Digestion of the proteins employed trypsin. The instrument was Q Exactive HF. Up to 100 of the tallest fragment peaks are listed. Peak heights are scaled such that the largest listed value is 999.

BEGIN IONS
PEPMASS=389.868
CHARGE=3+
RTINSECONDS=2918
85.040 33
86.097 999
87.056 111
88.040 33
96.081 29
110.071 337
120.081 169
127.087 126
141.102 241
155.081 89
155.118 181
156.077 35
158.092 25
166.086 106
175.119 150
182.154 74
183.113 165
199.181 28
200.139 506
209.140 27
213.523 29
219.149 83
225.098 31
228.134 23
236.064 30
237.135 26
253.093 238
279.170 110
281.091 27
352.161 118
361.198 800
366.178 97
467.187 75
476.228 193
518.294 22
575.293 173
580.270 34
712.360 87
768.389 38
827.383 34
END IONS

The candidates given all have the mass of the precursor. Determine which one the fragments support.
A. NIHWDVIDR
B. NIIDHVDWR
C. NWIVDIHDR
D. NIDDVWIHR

Which one? B, NIIDHVDWR. Count of matched b and y ions: 2 for A, 7 for B, 1 for C and 2 for D.

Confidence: 0.99
Ions assigned:
86.097,imm. L/I
87.056,a1
88.040,imm. D
110.071,imm. H
158.092,y1-NH3
175.119,y1
200.139,a2
209.140,internal-HV-CO
225.098,internal-DH-CO
228.134,b2
237.135,internal-HV
253.093,internal-DH
352.161,internal-DHV
361.198,y2
366.178,internal-IDH
467.187,internal-DHVD
476.228,y3
575.293,y4
712.360,y5
827.383,y6